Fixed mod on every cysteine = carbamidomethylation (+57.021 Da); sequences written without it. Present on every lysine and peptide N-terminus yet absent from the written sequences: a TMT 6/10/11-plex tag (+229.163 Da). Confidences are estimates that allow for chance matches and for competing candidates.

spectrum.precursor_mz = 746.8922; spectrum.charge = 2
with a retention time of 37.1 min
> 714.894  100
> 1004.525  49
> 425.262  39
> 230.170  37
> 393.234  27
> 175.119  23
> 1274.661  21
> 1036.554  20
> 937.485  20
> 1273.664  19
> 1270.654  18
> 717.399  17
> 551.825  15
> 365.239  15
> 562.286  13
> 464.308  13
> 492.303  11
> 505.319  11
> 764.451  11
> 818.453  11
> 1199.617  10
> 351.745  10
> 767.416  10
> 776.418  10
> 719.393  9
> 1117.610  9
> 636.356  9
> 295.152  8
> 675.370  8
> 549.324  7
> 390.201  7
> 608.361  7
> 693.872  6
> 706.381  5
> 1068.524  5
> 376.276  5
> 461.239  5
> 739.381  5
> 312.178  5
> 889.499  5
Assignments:
y1	175.12
y2	312.18
y3	425.26
b1	393.23
b2	492.30
b3	549.32
b4	636.36
b8	1068.52
y2-NH3	295.15
y9-CH4SO	937.49
y10-CH4SO	1036.55
b5-CH4SO	719.39
b7-CH4SO	889.50
b8-CH4SO	1004.53
b9-CH4SO	1117.61
a1	365.24
a2	464.31
a4	608.36
prec-CH4SO++	714.89
tag ion	230.17
Match: YVGSM[+15.9949]VADIHR (prob. 99%)
PTMs: oxidation on M5
Elemental formula: C62[13C]4H106N17[15N]O19S
Monoisotopic mass: 1491.7707 Da
Cleavages seen: 7 of 10
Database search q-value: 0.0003
Organism: Mus musculus
Order not fixed by the main ion series: M5-D8
Likely interfering peptide: CATITPDEK [z=2] - y1 376.28, b2 461.24, y2 505.32, b3 562.29, b4 675.37, y4 717.40, b5 776.42

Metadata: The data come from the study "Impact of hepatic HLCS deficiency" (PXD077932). Taxon: Mus musculus. Experimental condition: run type: fraction series; material: liver; genotype: Hlcs floxed; time: 24 h fasted; tmt mix: eGFP-injected control and iCre-injected Hlcs liver knockout; fraction: 16. Proteins were subjected to digestion with trypsin. Spectra from Orbitrap Fusion Lumos, fragmentation method HCD.